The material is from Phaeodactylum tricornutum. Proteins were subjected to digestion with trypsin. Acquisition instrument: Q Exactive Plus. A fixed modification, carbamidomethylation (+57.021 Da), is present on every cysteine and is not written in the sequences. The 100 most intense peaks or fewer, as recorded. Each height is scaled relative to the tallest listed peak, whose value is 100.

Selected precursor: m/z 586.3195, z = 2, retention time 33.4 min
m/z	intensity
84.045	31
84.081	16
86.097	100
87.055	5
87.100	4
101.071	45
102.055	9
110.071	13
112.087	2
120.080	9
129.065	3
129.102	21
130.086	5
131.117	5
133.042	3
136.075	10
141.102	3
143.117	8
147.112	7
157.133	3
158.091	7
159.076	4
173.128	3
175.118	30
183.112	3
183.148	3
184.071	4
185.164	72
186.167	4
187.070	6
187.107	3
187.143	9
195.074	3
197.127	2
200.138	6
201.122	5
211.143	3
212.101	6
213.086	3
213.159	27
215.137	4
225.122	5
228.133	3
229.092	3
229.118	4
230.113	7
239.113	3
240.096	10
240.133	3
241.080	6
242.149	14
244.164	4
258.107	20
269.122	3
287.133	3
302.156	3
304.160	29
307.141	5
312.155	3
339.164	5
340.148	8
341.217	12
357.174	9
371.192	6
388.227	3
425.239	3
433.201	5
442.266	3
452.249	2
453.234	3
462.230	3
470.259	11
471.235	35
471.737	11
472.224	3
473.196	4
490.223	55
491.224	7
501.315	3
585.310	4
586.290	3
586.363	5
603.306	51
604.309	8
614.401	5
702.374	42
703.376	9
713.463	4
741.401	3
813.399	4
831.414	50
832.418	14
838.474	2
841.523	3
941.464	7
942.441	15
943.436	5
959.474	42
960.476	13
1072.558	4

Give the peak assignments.
84.045 → Imm-E-H2O
86.097 → Imm-L/I
87.100 → Imm-L/I iso1
101.071 → Imm-Q
102.055 → Imm-E
112.087 → Imm-R-NH3
158.091 → y1-NH3
159.076 → GE-CO internal
175.118 → y1
185.164 → a2
186.167 → a2 iso1
187.070 → GE internal
201.122 → EV-CO internal
213.159 → b2
229.118 → EV internal
230.113 → QE-CO internal
240.096 → QE-H2O internal
242.149 → LQ internal
258.107 → QE internal
287.133 → y2-NH3
302.156 → y5++
304.160 → y2
339.164 → QEV-H2O internal
341.217 → b3
357.174 → QEV internal
371.192 → LQE internal
433.201 → y3
442.266 → a4
452.249 → b4-H2O
453.234 → b4-NH3
470.259 → b4
471.235 → y8-H2O++
471.737 → y8-H2O++ iso1
473.196 → y4-NH3
490.223 → y4
491.224 → y4 iso1
603.306 → y5
604.309 → y5 iso1
702.374 → y6
703.376 → y6 iso1
813.399 → y7-H2O
831.414 → y7
832.418 → y7 iso1
941.464 → y8-H2O
942.441 → y8-NH3
943.436 → y8-NH3 iso1
959.474 → y8
960.476 → y8 iso1
1072.558 → y9

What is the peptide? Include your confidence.
VLQEVIGEER (0.99)

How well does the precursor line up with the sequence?
Against the calculated m/z of 586.3195, the error is 0.0 ppm.

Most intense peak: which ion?
The identity of the m/z 86.097 peak is Imm-L/I: the immonium ion of leucine or isoleucine.

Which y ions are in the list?
y1, y2, y3, y4, y5, y6, y7, y8 and y9.